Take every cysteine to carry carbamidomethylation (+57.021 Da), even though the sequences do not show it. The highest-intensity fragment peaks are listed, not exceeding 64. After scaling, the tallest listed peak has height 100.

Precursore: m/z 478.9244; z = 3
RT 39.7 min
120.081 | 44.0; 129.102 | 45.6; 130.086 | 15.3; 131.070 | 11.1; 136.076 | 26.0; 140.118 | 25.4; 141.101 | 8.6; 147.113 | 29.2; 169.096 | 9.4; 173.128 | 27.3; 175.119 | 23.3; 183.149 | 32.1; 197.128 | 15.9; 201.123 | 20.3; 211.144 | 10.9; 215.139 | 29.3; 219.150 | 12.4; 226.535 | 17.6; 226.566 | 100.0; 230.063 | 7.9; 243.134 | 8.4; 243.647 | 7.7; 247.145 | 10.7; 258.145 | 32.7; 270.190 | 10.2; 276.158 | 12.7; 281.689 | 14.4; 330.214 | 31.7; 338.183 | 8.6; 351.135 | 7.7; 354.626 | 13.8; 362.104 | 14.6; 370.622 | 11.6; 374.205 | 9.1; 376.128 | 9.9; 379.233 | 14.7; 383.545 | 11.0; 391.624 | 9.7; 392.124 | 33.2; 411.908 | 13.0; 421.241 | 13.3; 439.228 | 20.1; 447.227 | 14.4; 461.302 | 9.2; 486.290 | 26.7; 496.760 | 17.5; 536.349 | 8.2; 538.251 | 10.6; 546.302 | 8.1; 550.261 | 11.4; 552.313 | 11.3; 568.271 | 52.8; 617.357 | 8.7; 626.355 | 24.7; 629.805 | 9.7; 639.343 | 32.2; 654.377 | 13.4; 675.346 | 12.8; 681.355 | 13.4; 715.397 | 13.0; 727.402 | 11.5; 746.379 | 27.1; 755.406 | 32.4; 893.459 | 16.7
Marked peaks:
- y1+, 147.11
- y4+, 546.30
- y5+, 675.35
- y6+, 746.38
- y7+, 893.46
- y7++, 447.23
- y8++, 496.76
- b2+, 243.13
- y1-H2O+, 129.10
- y1-NH3+, 130.09
- a2+, 215.14
- Imm-F, 120.08
Best hit: ELTVVFAEENRK (confidence 0.99)
Molecular formula: C63H103N17O21
Precursor error: -0.1 ppm
Intensity explained: 22%
Measured neutral mass: 1433.751 Da
Stretches of unproven order: E1-L2, T3-V4, E9-R11

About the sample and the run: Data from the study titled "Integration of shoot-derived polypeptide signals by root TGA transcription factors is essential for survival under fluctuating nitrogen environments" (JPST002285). Organism: Arabidopsis thaliana. Co-immunoprecipitation proteomics from Arabidopsis analysed on an Orbitrap Exploris 480. Proteolytic enzyme: trypsin. MS/MS on Orbitrap Exploris 480, fragmentation by HCD.